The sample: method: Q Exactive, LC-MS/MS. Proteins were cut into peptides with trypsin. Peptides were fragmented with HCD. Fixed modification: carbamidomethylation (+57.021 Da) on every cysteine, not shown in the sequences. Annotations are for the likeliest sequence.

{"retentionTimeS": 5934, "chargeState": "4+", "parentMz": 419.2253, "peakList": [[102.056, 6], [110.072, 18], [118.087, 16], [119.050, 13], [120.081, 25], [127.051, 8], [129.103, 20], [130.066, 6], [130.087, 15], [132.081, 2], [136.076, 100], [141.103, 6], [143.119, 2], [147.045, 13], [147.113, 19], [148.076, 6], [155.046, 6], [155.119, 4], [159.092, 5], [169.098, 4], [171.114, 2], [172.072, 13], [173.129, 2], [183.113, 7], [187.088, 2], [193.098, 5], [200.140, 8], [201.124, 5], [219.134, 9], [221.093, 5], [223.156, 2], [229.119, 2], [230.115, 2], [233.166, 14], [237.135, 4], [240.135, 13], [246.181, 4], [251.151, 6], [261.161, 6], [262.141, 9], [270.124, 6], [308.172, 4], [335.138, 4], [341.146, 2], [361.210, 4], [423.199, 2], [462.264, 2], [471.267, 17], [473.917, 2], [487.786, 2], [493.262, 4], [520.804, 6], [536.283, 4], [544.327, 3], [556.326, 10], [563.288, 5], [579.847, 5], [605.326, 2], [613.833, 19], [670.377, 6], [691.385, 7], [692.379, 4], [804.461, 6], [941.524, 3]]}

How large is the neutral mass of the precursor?
The expression (m/z − 1.00728) × 4 evaluates to 1672.872 Da.

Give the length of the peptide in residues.
Length: 15 residues.

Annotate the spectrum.
147.113 is y1, 262.141 is y2, 361.210 is y3, 563.288 is y5, 691.385 is y6, 804.461 is y7, 941.524 is y8, 471.267 is y8^2, 520.804 is y9^2, 556.326 is y10^2, 613.833 is y11^2, 670.377 is y12^2, 221.093 is b2, 335.138 is b3, 129.103 is y1-H2O, 130.087 is y1-NH3, 462.264 is y8-H2O^2, 605.326 is y11-NH3^2, 193.098 is a2, 143.119 is int. AV-CO, 171.114 is int. AV, 172.072 is int. GN, 200.140 is int. KA, 201.124 is int. ID-CO, 223.156 is int. HL-CO, 229.119 is int. ID, 237.135 is int. VH, 251.151 is int. HL, 308.172 is int. AVH, 423.199 is int. DAVH, 110.072 is imm H, 136.076 is imm Y

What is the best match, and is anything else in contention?
* YGNIDAVHLKAMVDK: 99%

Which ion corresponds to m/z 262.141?
The peak at m/z 262.141 belongs to y2, i.e. the last 2 residues (DK), charge 1+.